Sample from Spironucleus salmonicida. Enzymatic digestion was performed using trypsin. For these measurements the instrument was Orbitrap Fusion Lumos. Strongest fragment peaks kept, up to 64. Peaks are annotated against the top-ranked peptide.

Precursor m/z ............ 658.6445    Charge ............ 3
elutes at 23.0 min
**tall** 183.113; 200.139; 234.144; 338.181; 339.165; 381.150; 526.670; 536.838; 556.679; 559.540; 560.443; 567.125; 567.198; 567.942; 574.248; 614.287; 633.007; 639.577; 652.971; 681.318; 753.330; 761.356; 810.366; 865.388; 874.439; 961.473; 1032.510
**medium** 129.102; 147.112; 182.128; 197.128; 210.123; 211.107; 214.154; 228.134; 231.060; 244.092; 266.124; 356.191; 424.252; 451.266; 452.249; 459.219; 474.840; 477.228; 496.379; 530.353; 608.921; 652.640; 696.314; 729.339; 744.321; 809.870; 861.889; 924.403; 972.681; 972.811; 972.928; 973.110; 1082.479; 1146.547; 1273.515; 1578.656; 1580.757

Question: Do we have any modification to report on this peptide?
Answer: No modifications to list.

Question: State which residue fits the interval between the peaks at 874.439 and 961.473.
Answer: The gap comes to 87.034. The residue that fits is serine (S), residue mass 87.032.

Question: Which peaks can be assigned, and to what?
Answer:
y1-H2O	129.10
y1	147.11
a2	200.14
b2-H2O	210.12
b2-NH3	211.11
b2	228.13
int(DD)	231.06
y2	234.14
int(EN)	244.09
int(HQ)	266.12
b3-H2O	338.18
b3-NH3	339.17
b3	356.19
int(HQD)	381.15
b4-H2O	451.27
b4-NH3	452.25
y4-H2O	459.22
y4	477.23
y5	614.29
precursor-H2O 3+	652.64
precursor-NH3 3+	652.97
b6-H2O	681.32
y13 2+	753.33
y6	761.36
y14 2+	809.87
b7-H2O	810.37
b15-H2O 2+	861.89
y15-NH3 2+	865.39
y7	874.44
b8-H2O	924.40
y8	961.47
y9	1032.51
b10-H2O	1082.48
y10	1146.55

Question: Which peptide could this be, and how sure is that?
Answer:
#1 QVQIDDENASIFHQDSK (secure)